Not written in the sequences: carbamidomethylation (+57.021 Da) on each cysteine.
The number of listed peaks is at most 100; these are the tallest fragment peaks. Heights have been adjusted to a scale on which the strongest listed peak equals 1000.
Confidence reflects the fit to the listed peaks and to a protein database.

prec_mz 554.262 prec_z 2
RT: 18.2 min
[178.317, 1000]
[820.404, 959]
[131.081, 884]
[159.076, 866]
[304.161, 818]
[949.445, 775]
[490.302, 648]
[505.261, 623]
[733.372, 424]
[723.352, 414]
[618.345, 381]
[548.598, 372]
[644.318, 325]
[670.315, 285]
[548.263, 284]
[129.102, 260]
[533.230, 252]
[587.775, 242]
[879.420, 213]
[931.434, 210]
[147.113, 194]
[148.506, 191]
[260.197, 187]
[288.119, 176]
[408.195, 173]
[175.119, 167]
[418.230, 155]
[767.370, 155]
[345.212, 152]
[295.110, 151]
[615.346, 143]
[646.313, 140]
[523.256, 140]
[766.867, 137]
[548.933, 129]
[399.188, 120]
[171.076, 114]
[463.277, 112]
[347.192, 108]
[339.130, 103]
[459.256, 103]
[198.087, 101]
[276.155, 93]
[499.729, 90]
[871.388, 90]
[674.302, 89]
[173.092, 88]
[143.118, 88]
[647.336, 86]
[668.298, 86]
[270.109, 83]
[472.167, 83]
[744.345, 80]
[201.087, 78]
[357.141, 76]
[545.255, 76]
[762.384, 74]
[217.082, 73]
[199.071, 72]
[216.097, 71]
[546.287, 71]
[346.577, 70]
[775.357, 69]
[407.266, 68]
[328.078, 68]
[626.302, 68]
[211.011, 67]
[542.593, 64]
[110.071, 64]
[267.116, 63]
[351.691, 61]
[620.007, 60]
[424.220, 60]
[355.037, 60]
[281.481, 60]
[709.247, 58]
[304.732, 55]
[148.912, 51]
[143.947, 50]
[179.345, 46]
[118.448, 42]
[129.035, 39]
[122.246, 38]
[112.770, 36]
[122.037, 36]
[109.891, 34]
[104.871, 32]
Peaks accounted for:
147.11,y1
276.16,y2
347.19,y3
418.23,y4
505.26,y5
618.35,y6
733.37,y7
820.40,y8
949.45,y9
159.08,b2
288.12,b3
129.10,y1-18
931.43,y9-18
270.11,b3-18
357.14,b4-18
472.17,b5-18
131.08,a2
545.26,precursor-18^2
Peptide call: SAESDISAAEK
Confidence in the match: very strong
Molecular formula: C44H74N12O21 | Theoretical neutral mass: 1106.5091 Da | Share of listed intensity explained: 39% | Cleavages seen: 9 of 10

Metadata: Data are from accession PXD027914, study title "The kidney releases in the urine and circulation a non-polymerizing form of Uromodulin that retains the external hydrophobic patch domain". Experimental condition: organism: Homo sapiens; method: Orbitrap Fusion Lumos, trypsin digest, EThcD. Proteolysis was carried out with trypsin. The peptide ions were fragmented by HCD.